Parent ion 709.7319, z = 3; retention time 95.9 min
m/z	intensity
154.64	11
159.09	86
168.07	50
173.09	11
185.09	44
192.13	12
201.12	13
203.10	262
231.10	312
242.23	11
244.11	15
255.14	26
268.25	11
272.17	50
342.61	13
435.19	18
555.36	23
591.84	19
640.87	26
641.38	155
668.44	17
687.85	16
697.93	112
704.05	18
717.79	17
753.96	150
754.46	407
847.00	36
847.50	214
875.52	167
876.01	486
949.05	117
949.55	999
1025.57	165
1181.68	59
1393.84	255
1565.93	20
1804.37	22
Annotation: [(272.17, "y2 +PR"), (555.36, "y5 +AVI"), (668.44, "y6 +I"), (1025.57, "y9 +PME"), (1181.68, "y10 +R"), (640.87, "y11(2+) +V"), (1393.84, "y12 +L"), (753.96, "y13(2+) +L"), (847.00, "y14(2+) +W"), (875.52, "y15(2+) +G"), (949.05, "y16(2+) +F"), (231.10, "b2 +TE"), (435.19, "b4 +FG"), (255.14, "y2-NH3"), (203.10, "a2"), (704.05, "precursor-NH3(3+)"), (159.09, "immonium W")]
Possible peptides:
1) TEFGWLLVRPMEIAVIPR	99%
Modified residues: none | Chemical formula: C100H159N25O24S | Source protein: homogentisate 1,2-dioxygenase (SMACR_00712, A0A8S8ZWT7) | Protein positions: 176-193 | Taxon: Sordaria macrospora | Measured neutral mass: 2126.174 Da | Stretches of unproven order: T1-E2, P10-E12, A14-I16, P17-R18

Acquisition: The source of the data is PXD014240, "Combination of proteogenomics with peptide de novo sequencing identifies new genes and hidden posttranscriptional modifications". Origin (species): Sordaria macrospora. Conditions of this sample: strain: R19027 (wild type); genotype: wild type; genome: PRJNA391581; material: mycelium; time: 7 days; medium: BMM liquid medium; method: trypsin digestion, pH 8. Proteins were cut into peptides with trypsin.